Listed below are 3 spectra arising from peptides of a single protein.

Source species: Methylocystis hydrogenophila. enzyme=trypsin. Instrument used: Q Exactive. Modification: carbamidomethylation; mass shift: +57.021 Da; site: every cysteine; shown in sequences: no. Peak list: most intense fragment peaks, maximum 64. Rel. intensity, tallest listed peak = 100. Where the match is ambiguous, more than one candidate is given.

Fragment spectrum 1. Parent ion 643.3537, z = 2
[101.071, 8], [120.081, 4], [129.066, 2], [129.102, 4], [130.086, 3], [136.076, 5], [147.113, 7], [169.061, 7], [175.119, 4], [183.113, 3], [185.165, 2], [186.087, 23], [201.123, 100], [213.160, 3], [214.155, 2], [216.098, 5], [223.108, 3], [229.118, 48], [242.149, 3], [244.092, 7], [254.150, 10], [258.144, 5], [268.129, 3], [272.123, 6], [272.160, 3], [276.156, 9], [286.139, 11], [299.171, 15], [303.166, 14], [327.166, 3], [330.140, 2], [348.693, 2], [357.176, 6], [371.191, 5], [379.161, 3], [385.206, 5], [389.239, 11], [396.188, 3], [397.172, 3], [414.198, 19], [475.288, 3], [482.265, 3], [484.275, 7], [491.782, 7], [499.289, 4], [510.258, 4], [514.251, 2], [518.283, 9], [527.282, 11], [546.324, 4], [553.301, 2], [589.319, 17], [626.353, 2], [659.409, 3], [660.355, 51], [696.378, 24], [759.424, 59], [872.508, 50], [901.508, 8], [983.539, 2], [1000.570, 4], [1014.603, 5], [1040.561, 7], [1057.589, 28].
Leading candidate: DLGQLVAAEIEK
Posterior probability: 0.99
Labelled peaks:
147.113 y1
276.156 y2
389.239 y3
518.283 y4
589.319 y5
660.355 y6
759.424 y7
872.508 y8
1000.570 y9
1057.589 y10
229.118 b2
286.139 b3
414.198 b4
527.282 b5
626.353 b6
129.102 y1-H2O
130.086 y1-NH3
983.539 y9-NH3
491.782 y9-H2O++
1040.561 y10-NH3
268.129 b3-H2O
396.188 b4-H2O
397.172 b4-NH3
510.258 b5-NH3
201.123 a2
258.144 a3
499.289 a5
185.165 int(LV-CO)
186.087 int(GQ)
213.160 int(LV)
214.155 int(QL-CO)
242.149 int(QL)
272.123 int(AAE)
299.171 int(LGQ)
371.191 int(VAAE)
385.206 int(AAEI)
101.071 immonium Q

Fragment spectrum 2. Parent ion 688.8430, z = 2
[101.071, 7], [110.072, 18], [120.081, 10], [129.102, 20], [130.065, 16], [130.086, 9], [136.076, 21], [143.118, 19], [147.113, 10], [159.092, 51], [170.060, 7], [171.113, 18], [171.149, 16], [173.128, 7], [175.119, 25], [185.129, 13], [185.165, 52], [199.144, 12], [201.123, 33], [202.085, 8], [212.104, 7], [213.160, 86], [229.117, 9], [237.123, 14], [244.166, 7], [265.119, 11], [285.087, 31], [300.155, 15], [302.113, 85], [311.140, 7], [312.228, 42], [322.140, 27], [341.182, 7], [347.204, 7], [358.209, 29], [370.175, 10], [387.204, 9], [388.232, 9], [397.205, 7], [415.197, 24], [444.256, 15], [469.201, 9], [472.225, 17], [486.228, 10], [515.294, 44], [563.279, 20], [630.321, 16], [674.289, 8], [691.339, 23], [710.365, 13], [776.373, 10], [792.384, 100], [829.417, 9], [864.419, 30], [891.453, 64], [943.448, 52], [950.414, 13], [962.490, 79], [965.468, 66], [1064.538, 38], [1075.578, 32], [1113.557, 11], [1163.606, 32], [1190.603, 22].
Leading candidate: WDIAVTQSETAR
Posterior probability: 0.99
Labelled peaks:
175.119 y1
347.204 y3
563.279 y5
691.339 y6
792.384 y7
891.453 y8
962.490 y9
1075.578 y10
1190.603 y11
302.113 b2
415.197 b3
387.204 a3
300.155 int(DIA)
101.071 immonium Q
159.092 immonium W
Another precursor seems to contribute: IVVVTAYDAPTAR [z=2] - b2 213.160, b3 312.228, y4 444.256, y5 515.294, y6 630.321, y8 864.419, y9 965.468, y10 1064.538, y11 1163.606

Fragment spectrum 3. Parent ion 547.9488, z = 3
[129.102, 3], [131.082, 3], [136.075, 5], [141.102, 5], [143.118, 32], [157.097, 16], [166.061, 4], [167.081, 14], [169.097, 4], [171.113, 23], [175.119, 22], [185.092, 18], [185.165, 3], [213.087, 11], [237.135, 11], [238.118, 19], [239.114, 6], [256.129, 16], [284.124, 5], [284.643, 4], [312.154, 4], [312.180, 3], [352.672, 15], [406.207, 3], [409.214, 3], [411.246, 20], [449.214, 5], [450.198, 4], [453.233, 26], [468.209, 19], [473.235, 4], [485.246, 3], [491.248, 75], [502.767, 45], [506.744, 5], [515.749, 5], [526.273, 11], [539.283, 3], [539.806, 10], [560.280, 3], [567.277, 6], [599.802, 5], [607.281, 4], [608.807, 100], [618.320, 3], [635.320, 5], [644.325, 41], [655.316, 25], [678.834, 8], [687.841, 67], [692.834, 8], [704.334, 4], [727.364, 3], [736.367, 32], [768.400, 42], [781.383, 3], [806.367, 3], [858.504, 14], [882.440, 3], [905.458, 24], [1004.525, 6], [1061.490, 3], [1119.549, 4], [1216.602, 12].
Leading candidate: VAPSAPDVHLEDVHR
Posterior probability: 0.99
Labelled peaks:
175.119 y1
312.180 y2
411.246 y3
526.273 y4
655.316 y5
768.400 y6
905.458 y7
453.233 y7++
1004.525 y8
502.767 y8++
1119.549 y9
560.280 y9++
1216.602 y10
608.807 y10++
644.325 y11++
687.841 y12++
736.367 y13++
491.248 y13+++
171.113 b2
599.802 y10-H2O++
635.320 y11-H2O++
678.834 y12-H2O++
727.364 y13-H2O++
143.118 a2
141.102 int(AP-CO)
157.097 int(PS-CO)
167.081 int(PS-H2O)
169.097 int(AP)
185.092 int(PS)
213.087 int(PD)
237.135 int(VH)
238.118 int(APS-H2O)
256.129 int(APS)
284.124 int(APD)
312.154 int(PDV)
449.214 int(PDVH)
468.209 int(PSAPD)
567.277 int(PSAPDV)

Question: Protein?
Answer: Dihydroxy-acid dehydratase (ilvD, A0ABX6EFF4, Methylocystis rosea).

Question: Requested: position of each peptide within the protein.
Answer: DLGQLVAAEIEK (55-66), VAPSAPDVHLEDVHR (314-328), WDIAVTQSETAR (364-375).

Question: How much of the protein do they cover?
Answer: Of 610 residues, they cover 39 (6%).